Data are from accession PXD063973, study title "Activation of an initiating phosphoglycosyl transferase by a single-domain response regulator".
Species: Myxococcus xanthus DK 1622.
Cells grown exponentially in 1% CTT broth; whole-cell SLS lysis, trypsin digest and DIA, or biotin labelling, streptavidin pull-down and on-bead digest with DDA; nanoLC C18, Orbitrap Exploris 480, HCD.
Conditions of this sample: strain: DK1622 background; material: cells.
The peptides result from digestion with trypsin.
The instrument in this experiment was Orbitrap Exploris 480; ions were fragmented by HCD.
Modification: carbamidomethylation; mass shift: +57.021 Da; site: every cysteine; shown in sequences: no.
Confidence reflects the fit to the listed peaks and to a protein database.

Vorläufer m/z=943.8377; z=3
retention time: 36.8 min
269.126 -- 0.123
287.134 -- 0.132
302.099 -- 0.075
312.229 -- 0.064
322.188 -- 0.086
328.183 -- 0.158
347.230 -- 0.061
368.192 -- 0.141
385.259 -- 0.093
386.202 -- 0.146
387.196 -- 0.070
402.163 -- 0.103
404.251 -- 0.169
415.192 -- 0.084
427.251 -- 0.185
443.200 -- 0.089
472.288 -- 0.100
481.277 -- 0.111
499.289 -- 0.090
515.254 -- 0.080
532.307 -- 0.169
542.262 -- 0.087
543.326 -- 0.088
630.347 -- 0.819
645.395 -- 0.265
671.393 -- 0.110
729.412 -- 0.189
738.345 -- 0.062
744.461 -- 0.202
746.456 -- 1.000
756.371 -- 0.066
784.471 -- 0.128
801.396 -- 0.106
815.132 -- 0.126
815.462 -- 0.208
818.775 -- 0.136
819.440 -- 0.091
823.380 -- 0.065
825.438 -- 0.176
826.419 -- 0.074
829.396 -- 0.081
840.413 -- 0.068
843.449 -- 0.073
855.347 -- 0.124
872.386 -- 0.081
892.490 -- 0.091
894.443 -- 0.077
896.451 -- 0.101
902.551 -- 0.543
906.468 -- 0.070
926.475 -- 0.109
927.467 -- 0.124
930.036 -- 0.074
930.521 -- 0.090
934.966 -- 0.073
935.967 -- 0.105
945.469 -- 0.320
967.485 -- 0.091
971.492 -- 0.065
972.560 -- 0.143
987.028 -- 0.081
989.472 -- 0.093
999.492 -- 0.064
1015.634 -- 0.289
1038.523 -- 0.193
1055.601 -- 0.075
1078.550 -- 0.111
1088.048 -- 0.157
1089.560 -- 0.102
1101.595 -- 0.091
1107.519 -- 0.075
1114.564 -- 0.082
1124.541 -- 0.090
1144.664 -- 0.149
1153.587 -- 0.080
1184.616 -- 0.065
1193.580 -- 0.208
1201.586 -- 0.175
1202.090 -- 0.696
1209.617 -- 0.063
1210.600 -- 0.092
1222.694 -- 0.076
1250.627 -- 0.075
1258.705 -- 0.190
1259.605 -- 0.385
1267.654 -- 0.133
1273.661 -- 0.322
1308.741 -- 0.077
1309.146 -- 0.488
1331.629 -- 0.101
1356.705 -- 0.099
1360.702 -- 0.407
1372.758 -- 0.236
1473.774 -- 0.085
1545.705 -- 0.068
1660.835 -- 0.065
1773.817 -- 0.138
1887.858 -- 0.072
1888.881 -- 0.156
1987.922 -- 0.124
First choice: ANTVIGSSIVIDGEISGDEDLVIQGTVK
ID confidence: 90%
Runners-up: -
Modifications: none; Mass error: +9.1 ppm; Matched intensity: 25%; Backbone bonds with an ion: 15 of 27; Source protein: Bactofilin BacO (bacO, Q1D3H1); Protein positions: 21-48; Measured neutral mass: 2828.491 Da; Order not fixed by the main ion series: A1-T3, G6-I9, V10-I11, D12-E14, G17-D18, D20-L21, T26-K28
Annotation:
269.126: b3-H2O
287.134: b3
302.099: int. DGE
328.183: int. VID
347.230: y3
368.192: b4-H2O
386.202: b4
404.251: y4
481.277: b5-H2O
499.289: b5
532.307: y5
645.395: y6
744.461: y7
815.462: a9
825.438: b9-H2O
826.419: b9-NH3
843.449: b9
935.967: y18-NH3^2+
972.560: y9
1055.601: b11
1101.595: y10
1153.587: b12-NH3
1273.661: y12
1356.705: b14
1360.702: y13
1473.774: y14
Probably mixed in: VLVDPMVVDASGHTTIDWYVPTLDGK [z=3] - b3 312.229, b4 427.251, y6 630.347, y7 729.412, y9 1078.550, y10 1193.580